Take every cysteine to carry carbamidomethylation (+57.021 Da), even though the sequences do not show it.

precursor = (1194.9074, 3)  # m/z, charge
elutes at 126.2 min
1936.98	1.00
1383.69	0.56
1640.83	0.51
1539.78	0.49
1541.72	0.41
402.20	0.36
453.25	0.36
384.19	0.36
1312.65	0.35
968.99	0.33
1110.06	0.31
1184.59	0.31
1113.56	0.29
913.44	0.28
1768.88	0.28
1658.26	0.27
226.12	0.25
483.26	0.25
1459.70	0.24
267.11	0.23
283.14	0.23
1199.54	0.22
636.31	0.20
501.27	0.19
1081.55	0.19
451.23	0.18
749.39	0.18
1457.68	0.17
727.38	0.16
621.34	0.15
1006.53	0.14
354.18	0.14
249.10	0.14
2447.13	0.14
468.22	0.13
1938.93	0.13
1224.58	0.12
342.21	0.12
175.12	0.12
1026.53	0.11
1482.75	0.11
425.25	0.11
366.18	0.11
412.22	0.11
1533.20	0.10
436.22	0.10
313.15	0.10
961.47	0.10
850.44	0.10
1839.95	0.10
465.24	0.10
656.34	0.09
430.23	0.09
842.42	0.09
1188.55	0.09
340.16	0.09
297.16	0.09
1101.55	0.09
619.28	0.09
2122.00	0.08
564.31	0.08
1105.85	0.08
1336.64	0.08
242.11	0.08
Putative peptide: AATSAVPAPNQQPEVFCNQIFINNEWHDAVSK
Confidence: 0.90
Modified residues: only the fixed ones | Calculated mass: 3581.6998 Da | Error: +0.2 ppm | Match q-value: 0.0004 | Taxon: Rattus norvegicus | Precursor neutral mass: 3581.700 Da | Residues whose order the peaks leave open: A1-A5, P7-A8, P9-Q12, P13-V15, F16-I20, N23-E25, H27-K32
Peak assignments: y6 656.34; y7 842.42; y10 1199.54; y11 1312.65; y12 1459.70; y17 2122.00; y20 2447.13; y24++ 1457.68; y26++ 1541.72; b5 402.20; b6 501.27; y26-NH3++ 1533.20; b3-H2O 226.12; b4-H2O 313.15; b5-H2O 384.19; b6-H2O 483.26; int. APN 283.14; int. PNQ 340.16; int. QQP 354.18; int. PNQQ 468.22; int. PAPNQQ 636.31

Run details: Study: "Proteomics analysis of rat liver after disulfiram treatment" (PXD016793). The origin of the sample is Rattus norvegicus. Conditions of this sample: strain: Sprague-Dawley; material: liver; treatment: none (standard diet alone); dose: 0 mg/kg body weight; medium: standard diet; time: 12 weeks. Digest: trypsin. Spectra were recorded on Q Exactive using HCD fragmentation.